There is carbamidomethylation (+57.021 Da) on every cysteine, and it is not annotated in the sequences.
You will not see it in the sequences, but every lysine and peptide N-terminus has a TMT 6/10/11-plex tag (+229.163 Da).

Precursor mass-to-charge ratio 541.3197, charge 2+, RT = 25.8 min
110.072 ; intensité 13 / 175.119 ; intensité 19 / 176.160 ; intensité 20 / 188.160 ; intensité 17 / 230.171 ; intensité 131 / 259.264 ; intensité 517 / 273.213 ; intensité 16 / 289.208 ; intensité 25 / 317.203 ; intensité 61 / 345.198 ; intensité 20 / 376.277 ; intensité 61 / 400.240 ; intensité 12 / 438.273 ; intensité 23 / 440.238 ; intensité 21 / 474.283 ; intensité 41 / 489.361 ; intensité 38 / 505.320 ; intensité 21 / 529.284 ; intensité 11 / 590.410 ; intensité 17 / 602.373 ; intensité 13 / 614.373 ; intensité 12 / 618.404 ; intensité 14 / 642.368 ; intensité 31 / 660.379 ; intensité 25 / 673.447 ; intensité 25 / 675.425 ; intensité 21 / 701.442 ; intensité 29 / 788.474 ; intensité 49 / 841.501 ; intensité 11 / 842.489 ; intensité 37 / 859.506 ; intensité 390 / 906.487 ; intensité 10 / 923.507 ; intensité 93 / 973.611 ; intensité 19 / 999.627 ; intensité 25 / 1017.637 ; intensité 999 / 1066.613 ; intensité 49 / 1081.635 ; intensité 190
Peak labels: none
Sequence: not identified
Measured neutral mass: 1080.625 Da

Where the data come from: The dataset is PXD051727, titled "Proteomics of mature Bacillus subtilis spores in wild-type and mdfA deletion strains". Sample species: Bacillus subtilis PY79. Sample details: strain: PY79; material: mature spores; extract: high pH reversed-phase peptide fraction; fraction: 3. Proteins were digested with trypsin. Data acquired on Orbitrap Fusion.